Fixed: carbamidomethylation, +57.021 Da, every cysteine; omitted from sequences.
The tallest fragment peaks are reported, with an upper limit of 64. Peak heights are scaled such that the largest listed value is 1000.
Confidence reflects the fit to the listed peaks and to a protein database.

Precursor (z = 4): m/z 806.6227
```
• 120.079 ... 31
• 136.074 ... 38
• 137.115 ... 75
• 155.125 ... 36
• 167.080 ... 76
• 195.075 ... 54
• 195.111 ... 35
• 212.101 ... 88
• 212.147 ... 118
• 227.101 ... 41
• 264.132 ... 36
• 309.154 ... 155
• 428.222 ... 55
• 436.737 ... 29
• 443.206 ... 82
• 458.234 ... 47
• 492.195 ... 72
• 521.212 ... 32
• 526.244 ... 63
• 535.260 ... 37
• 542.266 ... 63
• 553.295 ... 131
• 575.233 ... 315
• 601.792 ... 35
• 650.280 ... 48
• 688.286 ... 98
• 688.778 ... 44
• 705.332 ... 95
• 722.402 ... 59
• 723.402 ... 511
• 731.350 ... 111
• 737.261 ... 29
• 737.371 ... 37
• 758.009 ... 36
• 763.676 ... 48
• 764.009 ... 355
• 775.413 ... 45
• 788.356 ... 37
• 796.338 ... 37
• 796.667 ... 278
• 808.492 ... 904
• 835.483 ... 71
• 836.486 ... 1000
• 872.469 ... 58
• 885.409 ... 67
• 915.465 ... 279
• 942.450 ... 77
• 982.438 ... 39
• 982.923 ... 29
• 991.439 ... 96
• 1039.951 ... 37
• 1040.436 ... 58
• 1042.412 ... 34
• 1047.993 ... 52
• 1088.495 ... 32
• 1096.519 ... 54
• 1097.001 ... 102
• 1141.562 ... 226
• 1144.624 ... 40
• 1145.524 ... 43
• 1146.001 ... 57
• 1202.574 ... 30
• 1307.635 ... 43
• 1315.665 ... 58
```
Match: no reliable match
Neutral mass: 3222.462 Da

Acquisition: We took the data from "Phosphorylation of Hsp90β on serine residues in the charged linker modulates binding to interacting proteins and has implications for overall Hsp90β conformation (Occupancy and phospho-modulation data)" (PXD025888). The sample is from Homo sapiens. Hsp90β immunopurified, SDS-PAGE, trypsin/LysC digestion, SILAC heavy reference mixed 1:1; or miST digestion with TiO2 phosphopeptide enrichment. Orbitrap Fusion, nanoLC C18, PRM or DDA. Recorded on Orbitrap Fusion.